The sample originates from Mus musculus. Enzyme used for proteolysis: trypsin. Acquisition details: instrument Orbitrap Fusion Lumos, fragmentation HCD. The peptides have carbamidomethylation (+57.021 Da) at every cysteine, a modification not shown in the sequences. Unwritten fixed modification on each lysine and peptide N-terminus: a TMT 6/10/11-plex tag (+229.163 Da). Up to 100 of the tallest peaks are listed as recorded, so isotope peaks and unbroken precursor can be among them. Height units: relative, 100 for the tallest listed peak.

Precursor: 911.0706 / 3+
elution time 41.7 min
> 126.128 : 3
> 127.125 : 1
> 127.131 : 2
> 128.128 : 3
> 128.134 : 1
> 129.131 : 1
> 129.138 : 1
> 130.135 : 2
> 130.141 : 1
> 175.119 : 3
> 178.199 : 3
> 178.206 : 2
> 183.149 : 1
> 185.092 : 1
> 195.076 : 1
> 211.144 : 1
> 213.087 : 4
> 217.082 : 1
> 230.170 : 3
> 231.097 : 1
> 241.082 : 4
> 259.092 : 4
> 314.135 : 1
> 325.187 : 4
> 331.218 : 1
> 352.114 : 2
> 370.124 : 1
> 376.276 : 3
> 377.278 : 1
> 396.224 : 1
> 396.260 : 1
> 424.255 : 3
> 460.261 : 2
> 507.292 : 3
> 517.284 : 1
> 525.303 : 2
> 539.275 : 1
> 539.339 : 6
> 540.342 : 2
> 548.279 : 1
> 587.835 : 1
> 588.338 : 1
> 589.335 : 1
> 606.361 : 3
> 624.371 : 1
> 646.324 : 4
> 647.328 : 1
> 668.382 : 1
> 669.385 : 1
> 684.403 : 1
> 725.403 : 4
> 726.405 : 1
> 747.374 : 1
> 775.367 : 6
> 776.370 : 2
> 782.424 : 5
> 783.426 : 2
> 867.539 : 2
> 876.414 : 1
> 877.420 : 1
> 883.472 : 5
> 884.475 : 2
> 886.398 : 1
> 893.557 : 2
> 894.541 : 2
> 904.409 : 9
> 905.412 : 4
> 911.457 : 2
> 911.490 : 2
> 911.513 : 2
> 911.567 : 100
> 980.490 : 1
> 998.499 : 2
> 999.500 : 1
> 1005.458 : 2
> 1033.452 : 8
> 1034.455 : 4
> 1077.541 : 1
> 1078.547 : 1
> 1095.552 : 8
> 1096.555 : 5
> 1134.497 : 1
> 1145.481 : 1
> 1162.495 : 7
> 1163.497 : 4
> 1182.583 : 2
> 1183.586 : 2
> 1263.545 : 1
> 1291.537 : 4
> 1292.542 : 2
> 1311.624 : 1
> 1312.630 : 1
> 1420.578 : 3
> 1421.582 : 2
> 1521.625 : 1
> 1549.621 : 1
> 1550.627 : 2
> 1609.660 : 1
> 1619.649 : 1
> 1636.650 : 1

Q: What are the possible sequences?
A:
1. TEGEEEEEEEESPDTGGEYK (almost certain, 99%)

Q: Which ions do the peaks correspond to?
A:
- reporter, 126.128
- reporter, 127.125
- reporter, 127.131
- reporter, 128.128
- reporter, 128.134
- reporter, 129.131
- reporter, 129.138
- reporter, 130.135
- reporter, 130.141
- int. SP, 185.092
- int. PD, 213.087
- int. ES, 217.082
- whole tag, 230.170
- int. EE-CO, 231.097
- int. EE-H2O, 241.082
- int. EE, 259.092
- int. ESP, 314.135
- b1, 331.218
- y1, 376.276
- y1 iso1, 377.278
- b2, 460.261
- b3, 517.284
- y8-H2O^2, 539.275
- y2, 539.339
- y2 iso1, 540.342
- y8^2, 548.279
- b4, 646.324
- b4 iso1, 647.328
- y3, 668.382
- y3 iso1, 669.385
- y4, 725.403
- y4 iso1, 726.405
- a5, 747.374
- b5, 775.367
- b5 iso1, 776.370
- y5, 782.424
- y5 iso1, 783.426
- a6, 876.414
- a6 iso1, 877.420
- y6, 883.472
- y6 iso1, 884.475
- b6-H2O, 886.398
- b6, 904.409
- b6 iso1, 905.412
- y7-H2O, 980.490
- y7, 998.499
- y7 iso1, 999.500
- a7, 1005.458
- b7, 1033.452
- b7 iso1, 1034.455
- y8-H2O, 1077.541
- y8-H2O iso1, 1078.547
- y8, 1095.552
- y8 iso1, 1096.555
- a8, 1134.497
- b8, 1162.495
- b8 iso1, 1163.497
- y9, 1182.583
- y9 iso1, 1183.586
- a9, 1263.545
- b9, 1291.537
- b9 iso1, 1292.542
- y10, 1311.624
- y10 iso1, 1312.630
- b10, 1420.578
- b10 iso1, 1421.582
- a11, 1521.625
- b11, 1549.621
- b11 iso1, 1550.627
- b12, 1636.650